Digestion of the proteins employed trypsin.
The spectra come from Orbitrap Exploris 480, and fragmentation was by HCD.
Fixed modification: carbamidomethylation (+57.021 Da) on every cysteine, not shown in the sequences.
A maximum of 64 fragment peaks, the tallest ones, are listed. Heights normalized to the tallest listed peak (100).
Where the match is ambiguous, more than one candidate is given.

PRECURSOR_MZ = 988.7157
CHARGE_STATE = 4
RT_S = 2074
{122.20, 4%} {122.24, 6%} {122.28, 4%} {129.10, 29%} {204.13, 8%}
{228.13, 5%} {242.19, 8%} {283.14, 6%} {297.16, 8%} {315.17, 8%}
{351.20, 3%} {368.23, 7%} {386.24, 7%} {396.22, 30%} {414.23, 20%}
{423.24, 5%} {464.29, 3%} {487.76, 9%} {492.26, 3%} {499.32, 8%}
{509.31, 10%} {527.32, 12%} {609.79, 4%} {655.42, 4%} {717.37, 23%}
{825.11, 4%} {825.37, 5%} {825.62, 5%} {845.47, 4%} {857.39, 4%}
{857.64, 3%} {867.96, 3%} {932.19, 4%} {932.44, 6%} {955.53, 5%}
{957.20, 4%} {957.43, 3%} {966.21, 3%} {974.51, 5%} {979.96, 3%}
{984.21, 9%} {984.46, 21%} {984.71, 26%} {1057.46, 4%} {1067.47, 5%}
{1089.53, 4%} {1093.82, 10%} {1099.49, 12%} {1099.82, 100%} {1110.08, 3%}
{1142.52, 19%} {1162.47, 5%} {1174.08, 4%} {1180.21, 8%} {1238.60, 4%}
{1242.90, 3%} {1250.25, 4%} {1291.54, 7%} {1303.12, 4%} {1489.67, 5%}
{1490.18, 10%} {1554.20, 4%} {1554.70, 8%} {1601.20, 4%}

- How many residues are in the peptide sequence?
  34 residues.

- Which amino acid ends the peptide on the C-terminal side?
  Lysine [K].

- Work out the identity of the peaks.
  - 129.10: y1-H2O
- 204.13: y2
- 228.13: b3
- 242.19: IK internal
- 297.16: b4-H2O
- 315.17: b4
- 386.24: a5
- 396.22: b5-H2O
- 414.23: b5
- 423.24: y7++
- 487.76: y8++
- 492.26: y4
- 499.32: a6
- 509.31: b6-H2O
- 527.32: b6
- 609.79: y10++
- 655.42: b7
- 717.37: y6
- 845.47: y7
- 867.96: b16++
- 974.51: y8
- 984.21: precursor-H2O++++
- 984.46: precursor-NH3++++
- 984.71: precursor-NH3++++ 13C
- 1067.47: y26+++
- 1089.53: y9
- 1099.82: y27+++
- 1142.52: y28+++
- 1174.08: b21++
- 1180.21: y29+++
- 1238.60: b22++
- 1250.25: b32+++
- 1303.12: b23++
- 1489.67: b26++
- 1490.18: b26++ 13C
- 1554.20: b27++
- 1554.70: b27++ 13C

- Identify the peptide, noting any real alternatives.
  GGLSVIKPPTDEQQQRPQEEEEEEEDEKPQCKGK
How sure: firm
Lower-ranked matches: none

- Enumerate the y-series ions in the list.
  y2, y4, y6, y7, y8, y9, y10, y26, y27, y28 and y29.

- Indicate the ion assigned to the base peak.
  m/z 1099.82 represents y27+++, namely the last 27 residues (PPTDEQQQRPQEEEEEEEDEKPQCKGK), charge 3+.